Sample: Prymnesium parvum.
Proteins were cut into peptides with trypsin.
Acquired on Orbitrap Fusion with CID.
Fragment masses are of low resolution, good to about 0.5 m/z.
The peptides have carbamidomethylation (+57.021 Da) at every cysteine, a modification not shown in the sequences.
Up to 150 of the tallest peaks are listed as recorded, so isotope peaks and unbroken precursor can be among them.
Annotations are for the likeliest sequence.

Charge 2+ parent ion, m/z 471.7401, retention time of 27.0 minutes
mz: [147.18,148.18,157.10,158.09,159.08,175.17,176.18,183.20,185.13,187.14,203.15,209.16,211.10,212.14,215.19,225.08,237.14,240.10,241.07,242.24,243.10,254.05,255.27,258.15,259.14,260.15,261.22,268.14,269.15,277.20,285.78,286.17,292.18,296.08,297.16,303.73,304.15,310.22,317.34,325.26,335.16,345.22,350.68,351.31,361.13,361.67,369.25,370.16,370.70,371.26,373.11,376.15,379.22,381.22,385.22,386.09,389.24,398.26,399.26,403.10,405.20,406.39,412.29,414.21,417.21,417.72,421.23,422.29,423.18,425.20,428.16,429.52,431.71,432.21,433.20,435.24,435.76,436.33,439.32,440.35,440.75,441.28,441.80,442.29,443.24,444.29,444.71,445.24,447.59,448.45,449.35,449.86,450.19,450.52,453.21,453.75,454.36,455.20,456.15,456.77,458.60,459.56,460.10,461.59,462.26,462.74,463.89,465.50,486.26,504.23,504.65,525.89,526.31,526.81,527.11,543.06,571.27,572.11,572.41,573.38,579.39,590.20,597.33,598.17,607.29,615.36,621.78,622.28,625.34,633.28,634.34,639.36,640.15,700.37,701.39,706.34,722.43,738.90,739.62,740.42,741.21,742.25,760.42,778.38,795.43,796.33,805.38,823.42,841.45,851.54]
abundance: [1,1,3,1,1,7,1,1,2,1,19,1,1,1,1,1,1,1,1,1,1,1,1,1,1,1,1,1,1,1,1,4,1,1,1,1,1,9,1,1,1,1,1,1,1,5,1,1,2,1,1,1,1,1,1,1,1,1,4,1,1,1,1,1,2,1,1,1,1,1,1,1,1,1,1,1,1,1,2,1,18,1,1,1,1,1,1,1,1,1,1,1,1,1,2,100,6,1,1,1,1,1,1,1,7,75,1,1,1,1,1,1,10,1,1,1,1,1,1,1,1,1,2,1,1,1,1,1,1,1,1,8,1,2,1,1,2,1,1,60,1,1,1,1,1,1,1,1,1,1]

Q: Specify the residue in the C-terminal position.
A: That is lysine (K).

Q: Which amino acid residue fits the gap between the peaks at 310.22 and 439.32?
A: Subtraction gives 129.10, which matches the residue mass of glutamate (E) (129.04).

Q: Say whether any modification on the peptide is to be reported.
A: None to report.

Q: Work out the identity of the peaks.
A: 310.22 [y2 +YK]; 439.32 [y3 +E]; 526.31 [y4 +S]; 639.36 [y5 +I]; 740.42 [y6 +T]; 370.70 [y6++]; 203.15 [b2 +TT]; 185.13 [b2-H2O]; 286.17 [b3-H2O]; 399.26 [b4-H2O]; 175.17 [a2]; 462.74 [parent-H2O++]; 440.35 [y3 M+1]

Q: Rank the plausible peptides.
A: TTTISEYK
Probability correct: 99%
Close rivals: none

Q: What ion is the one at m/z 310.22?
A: m/z 310.22 represents y2, namely the last 2 residues (YK), charge 1+.

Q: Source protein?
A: phosphoglucomutase (alpha-D-glucose-1,6-bisphosphate-dependent) (AB1Y20_019771, A0AB34JVD1), residues 245 to 252; the same sequence is also encoded elsewhere (other genes: 1).

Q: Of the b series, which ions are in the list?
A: b2.